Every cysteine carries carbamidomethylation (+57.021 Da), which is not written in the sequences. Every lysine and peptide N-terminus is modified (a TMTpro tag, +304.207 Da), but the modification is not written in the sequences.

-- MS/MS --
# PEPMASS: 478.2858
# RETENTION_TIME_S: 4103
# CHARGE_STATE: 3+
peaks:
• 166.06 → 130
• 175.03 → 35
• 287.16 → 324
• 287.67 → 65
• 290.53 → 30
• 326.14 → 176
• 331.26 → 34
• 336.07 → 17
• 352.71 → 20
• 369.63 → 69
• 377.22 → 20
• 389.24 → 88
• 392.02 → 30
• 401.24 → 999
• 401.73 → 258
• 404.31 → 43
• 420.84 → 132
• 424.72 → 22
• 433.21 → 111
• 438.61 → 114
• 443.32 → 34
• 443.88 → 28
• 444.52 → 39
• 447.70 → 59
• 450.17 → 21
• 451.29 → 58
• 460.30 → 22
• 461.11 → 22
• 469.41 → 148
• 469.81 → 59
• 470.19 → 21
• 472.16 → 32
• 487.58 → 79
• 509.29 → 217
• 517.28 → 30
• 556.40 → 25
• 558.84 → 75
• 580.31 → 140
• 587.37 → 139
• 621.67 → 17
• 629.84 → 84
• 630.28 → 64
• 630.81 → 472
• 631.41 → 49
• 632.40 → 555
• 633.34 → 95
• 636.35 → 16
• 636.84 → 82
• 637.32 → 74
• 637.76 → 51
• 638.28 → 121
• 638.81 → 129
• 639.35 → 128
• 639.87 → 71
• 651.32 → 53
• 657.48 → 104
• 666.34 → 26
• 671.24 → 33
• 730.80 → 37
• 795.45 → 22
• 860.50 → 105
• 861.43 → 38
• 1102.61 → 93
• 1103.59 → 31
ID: VIDIDLERR (confident, 99%)
Elemental formula: C56[13C]7H110N16[15N]2O19 | Precursor mass error: -1.0 ppm | Explained intensity: 41% | Bonds covered: 7 of 8 | Stretches of unproven order: I4-D5
Peak identities:
mz,ion
175.03,y1
331.26,y2
166.06,y2++
460.30,y3
287.16,y4++
401.24,y6++
404.31,b1
517.28,b2
632.40,b3
860.50,b5
1102.61,b7
629.84,b8++
443.32,y3-NH3
633.34,b3 iso1
861.43,b5 iso1
1103.59,b7 iso1

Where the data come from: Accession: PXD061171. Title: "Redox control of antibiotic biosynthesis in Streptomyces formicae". Sample from Streptomyces formicae. Recorded for this sample: material: whole-cell biomass; medium: SFM agar; time: 5 days growth. Protein cleavage by trypsin. Spectra were recorded on Orbitrap Eclipse using CID fragmentation. Fragment masses are of low resolution, good to about 0.5 m/z.